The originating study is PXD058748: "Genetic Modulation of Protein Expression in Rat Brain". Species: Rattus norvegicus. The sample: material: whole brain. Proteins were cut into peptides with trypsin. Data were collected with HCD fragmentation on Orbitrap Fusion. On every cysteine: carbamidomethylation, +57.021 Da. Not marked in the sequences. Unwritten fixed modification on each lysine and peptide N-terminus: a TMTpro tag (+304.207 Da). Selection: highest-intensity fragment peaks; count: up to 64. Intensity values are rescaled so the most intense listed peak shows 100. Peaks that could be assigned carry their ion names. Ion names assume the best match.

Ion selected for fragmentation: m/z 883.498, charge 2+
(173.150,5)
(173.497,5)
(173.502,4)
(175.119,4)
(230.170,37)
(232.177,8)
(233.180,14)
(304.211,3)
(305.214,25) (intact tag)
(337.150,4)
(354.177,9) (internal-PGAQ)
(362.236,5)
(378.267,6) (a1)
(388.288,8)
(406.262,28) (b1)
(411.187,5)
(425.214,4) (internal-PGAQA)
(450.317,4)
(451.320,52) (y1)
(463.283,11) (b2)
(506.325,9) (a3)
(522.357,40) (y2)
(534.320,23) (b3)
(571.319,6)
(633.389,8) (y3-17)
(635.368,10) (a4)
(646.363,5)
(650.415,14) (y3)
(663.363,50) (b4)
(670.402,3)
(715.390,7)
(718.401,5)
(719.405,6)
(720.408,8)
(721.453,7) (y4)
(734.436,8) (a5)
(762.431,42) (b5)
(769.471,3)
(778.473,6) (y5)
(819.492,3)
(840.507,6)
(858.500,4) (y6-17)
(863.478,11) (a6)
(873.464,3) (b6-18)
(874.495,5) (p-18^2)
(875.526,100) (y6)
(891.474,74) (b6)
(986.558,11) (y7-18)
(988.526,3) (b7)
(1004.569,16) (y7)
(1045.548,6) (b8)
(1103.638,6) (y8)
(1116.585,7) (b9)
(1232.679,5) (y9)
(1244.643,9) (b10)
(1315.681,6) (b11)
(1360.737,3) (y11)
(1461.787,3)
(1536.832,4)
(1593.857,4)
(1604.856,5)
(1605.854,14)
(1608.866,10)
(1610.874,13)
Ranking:
* TGAEVEPGAQAK, almost certain, 99%
Formula: C64[13C]14H130N16[15N]4O25; Calculated monoisotopic mass: 1764.9867 Da; Bond coverage: 11 of 11; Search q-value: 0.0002; Protein: G-protein coupled receptor-associated sorting protein 1 (Gprasp1, Q920R4); Organism: Rattus norvegicus; Stretches of unproven order: none